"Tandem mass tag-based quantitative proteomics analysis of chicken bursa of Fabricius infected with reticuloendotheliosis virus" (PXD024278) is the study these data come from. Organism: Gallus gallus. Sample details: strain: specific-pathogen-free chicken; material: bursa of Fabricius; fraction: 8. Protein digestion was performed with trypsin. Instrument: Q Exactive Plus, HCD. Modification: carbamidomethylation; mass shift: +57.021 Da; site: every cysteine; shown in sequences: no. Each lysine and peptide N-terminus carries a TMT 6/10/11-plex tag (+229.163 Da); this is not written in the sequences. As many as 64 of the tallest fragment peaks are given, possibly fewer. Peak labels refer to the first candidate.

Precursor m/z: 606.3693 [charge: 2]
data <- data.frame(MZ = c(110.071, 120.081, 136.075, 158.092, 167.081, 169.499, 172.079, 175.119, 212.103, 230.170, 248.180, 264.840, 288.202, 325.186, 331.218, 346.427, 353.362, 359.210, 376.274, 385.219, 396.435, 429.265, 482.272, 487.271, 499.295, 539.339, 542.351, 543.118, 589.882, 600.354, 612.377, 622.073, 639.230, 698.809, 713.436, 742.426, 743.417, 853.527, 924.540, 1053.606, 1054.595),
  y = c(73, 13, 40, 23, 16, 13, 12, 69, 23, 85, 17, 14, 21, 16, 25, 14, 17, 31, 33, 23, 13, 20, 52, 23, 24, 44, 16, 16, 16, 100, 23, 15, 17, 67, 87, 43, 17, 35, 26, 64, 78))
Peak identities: 175.119 = y1 +R; 288.202 = y2 +L; 499.295 = y4 +PN; 612.377 = y5 +L; 853.527 = y7 +QL; 359.210 = b1 +E; 487.271 = b2 +Q; 600.354 = b3 +L; 713.436 = b4 +L; 924.540 = b6 +PN; 158.092 = y1-NH3; 385.219 = y3-NH3; 482.272 = y4-NH3; 331.218 = a1; 212.103 = int PN; 325.186 = int LPN; 230.170 = cleaved tag
Candidates:
- EQLLPNLR (very strong, 99%)
Mods: only the fixed ones
Calculated monoisotopic mass: 1210.7237 Da
Error: +0.3 ppm
Matched intensity: 50%
Bonds covered: 6 of 7
Protein: Pterin-4-alpha-carbinolamine dehydratase (PCBD1, O73930)
Observed mass: 1210.724 Da